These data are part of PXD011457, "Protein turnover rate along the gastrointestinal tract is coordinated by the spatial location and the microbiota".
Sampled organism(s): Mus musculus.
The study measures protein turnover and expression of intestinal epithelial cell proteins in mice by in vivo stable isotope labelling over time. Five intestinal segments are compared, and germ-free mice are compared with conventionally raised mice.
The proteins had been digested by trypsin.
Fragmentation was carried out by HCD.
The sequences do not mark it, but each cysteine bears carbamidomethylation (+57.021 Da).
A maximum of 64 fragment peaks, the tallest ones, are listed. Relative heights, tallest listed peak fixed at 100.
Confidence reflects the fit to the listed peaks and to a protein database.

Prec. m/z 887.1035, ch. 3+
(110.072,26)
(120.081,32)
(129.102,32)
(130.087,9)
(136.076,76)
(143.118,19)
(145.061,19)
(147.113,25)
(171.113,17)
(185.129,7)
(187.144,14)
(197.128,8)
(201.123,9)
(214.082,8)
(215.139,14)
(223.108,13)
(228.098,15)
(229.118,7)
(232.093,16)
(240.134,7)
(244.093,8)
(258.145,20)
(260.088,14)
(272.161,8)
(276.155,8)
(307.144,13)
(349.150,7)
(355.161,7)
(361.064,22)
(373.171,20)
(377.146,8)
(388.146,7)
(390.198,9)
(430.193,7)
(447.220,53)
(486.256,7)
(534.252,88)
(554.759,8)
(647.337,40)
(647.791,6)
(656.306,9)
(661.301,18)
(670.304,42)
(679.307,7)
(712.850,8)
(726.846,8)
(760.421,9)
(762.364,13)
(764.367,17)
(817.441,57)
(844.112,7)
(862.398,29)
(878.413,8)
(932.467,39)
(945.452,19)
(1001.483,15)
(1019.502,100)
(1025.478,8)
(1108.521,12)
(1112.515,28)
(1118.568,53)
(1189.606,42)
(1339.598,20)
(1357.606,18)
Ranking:
- SGSYGGVRGGSFSGTLAVSDGLLSGNEK [0.99]
Calculated monoisotopic mass: 2658.2885 Da
Precursor mass error: +0.1 ppm
Bonds covered: 18 of 27
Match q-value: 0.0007
Termini: one end was not made by the enzyme
Peak identities:
mz,ion
120.081,F immonium
129.102,y1-H2O
130.087,y1-NH3
136.076,Y immonium
143.118,internal-AV-CO
145.061,b2
147.113,y1
171.113,internal-AV
185.129,internal-LA
187.144,internal-TL-CO
197.128,internal-TL-H2O
201.123,internal-LS
214.082,b3-H2O
215.139,internal-TL
232.093,b3
244.093,internal-NE
258.145,y2-H2O
260.088,internal-SDG
272.161,internal-GTL
276.155,y2
349.150,internal-GGSF
373.171,y3-NH3
377.146,b4-H2O
388.146,internal-SGNE
390.198,y3
430.193,y4-NH3
447.220,y4
534.252,y5
647.337,y6
670.304,b15-H2O++
679.307,b15++
726.846,b16-H2O++
760.421,y7
762.364,b17-H2O++
764.367,b8
817.441,y8
878.413,b10
932.467,y9
1001.483,y10-H2O
1019.502,y10
1112.515,b12
1118.568,y11
1189.606,y12
1339.598,b15-H2O
1357.606,b15